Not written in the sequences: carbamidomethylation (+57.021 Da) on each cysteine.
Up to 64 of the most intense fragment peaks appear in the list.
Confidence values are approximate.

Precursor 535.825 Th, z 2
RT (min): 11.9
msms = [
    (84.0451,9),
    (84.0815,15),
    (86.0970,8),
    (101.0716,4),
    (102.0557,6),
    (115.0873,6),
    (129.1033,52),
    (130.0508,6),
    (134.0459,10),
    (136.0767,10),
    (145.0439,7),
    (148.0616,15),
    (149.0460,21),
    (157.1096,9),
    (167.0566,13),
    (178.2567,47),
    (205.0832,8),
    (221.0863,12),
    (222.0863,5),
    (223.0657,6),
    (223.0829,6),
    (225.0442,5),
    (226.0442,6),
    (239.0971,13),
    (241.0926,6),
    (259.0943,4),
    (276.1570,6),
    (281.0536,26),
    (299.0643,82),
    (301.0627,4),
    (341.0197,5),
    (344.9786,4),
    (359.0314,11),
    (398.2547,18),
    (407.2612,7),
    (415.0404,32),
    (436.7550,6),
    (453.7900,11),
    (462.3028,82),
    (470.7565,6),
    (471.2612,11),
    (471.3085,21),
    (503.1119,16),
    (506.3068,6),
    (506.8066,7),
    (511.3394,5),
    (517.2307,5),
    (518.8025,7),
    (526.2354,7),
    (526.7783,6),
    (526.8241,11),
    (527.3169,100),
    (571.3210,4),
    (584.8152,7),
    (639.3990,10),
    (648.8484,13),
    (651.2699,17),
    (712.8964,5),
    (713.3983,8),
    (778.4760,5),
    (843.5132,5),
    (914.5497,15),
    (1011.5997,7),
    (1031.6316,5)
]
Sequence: RALGLQRKE (secure)
Modifications: none
Molecular formula: C45H83N17O13
Source protein: A-kinase anchor protein 17A (AKAP17A, Q02040)
Protein positions: 423-431
Precursor neutral mass: 1069.635 Da
Residues whose order the peaks leave open: L3-G4
Annotated peaks:
84.0451  immonium E-H2O
84.0815  immonium K-NH3
86.0970  immonium L/I
101.0716  immonium Q
102.0557  immonium E
130.0508  y1-H2O
148.0616  y1
276.1570  y2
398.2547  b4
453.7900  b8-NH3++
462.3028  b8++
511.3394  b5
526.8241  precursor-H2O++
527.3169  precursor-NH3++
639.3990  b6
713.3983  y6-NH3
778.4760  b7-NH3
843.5132  y7
914.5497  y8

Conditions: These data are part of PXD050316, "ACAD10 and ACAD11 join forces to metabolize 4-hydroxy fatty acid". Species sampled: Homo sapiens. HA/SBP-tagged ACAD10 affinity-purified from HepG2 lysate with anti-HA or streptavidin beads; S-Trap digestion with trypsin/LysC; nano-LC reversed-phase C18 gradient; Orbitrap Fusion Lumos DDA with HCD, Orbitrap MS1/MS2; Proteome Discoverer Sequest search. Sample conditions: material: cell lysate affinity pull-down; extract: anti-HA pull-down. Run on Orbitrap Fusion Lumos, fragmented with HCD.